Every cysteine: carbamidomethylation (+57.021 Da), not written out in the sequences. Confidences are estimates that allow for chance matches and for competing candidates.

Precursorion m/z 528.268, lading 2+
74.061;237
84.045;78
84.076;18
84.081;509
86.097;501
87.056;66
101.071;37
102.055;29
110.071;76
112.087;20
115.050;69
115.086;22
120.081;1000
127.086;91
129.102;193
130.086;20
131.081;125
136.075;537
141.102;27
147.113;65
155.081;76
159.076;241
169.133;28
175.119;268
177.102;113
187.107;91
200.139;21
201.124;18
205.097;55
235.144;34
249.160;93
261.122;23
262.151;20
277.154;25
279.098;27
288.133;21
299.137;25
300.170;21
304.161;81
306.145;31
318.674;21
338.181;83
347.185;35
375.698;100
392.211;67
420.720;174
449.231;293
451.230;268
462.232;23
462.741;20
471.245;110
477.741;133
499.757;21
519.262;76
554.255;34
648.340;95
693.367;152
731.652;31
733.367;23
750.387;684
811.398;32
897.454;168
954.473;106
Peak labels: 175.12 y1, 304.16 y2, 451.23 y3, 693.37 y4, 347.19 y4++, 750.39 y5, 375.70 y5++, 897.45 y6, 449.23 y6++, 954.47 y7, 477.74 y7++, 159.08 b2, 306.15 b3, 338.18 y4-H2O++, 733.37 y5-NH3, 288.13 b3-H2O, 74.06 a1, 131.08 a2, 519.26 precursor-H2O++, 177.10 int(GF-CO), 205.10 int(GF), 84.05 immonium E-H2O, 102.06 immonium E, 112.09 immonium R-NH3, 120.08 immonium F
Match: TGFGK[+114.0429]FER
Certainty: confident
PTMs: a diglycine remnant of ubiquitin on K5 | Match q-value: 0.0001 | Neutral mass: 1054.521 Da

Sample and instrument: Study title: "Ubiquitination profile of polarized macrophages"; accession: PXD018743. The sample derives from Mus musculus. The sample: material: macrophages; treatment: vehicle (PBS); extract: K-ε-GG ubiquitin remnant peptide enrichment. Digestion protease: trypsin. Tandem mass spectra were obtained on Q Exactive by means of HCD fragmentation.